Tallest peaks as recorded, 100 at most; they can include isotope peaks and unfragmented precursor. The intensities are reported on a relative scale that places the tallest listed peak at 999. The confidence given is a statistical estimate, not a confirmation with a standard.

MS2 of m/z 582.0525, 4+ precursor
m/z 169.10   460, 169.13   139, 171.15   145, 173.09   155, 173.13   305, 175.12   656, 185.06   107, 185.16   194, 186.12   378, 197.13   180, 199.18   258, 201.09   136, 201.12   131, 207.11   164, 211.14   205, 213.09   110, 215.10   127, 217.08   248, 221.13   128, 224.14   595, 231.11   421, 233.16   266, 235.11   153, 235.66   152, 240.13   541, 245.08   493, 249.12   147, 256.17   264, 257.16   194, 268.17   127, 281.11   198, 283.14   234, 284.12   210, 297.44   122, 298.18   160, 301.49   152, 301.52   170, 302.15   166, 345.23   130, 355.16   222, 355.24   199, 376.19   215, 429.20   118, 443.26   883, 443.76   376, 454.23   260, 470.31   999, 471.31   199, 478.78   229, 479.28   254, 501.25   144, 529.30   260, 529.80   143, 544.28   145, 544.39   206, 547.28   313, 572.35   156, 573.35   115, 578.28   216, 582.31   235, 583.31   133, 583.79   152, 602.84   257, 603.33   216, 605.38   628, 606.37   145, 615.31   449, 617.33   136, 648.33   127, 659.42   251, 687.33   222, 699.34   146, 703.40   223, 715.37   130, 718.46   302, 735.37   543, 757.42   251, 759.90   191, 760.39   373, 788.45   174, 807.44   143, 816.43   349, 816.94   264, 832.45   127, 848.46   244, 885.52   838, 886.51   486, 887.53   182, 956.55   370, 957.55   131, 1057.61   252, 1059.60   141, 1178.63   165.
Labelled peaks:
544.39 → y4
659.42 → y5
788.45 → y6
885.52 → y7
443.26 → y7 2+
956.55 → y8
478.78 → y8 2+
1057.61 → y9
529.30 → y9 2+
602.84 → y10 2+
376.19 → b3
544.28 → b5
615.31 → b6
233.16 → a2
240.13 → internal-PAA
284.12 → internal-DPA
355.16 → internal-DPAA
454.23 → internal-PAAVD
583.31 → internal-PEDIK
443.76 → y7 2+ isotope
479.28 → y8 2+ isotope
957.55 → y8 isotope
Proposed peptide: IFDPAAVDEYFTAPEDIKRK
Est. probability: 99%
Lower-ranked matches: none
Chemical formula: C107H161N25O33; Cleavages seen: 10 of 19; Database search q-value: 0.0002; Precursor neutral mass: 2324.181 Da

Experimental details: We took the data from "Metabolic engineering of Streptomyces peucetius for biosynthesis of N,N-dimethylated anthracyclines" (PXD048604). The origin of the sample is Streptomyces peucetius subsp. caesius. Protease for the digest: trypsin. The mass spectrometer used was Q Exactive HF, with HCD as the fragmentation method.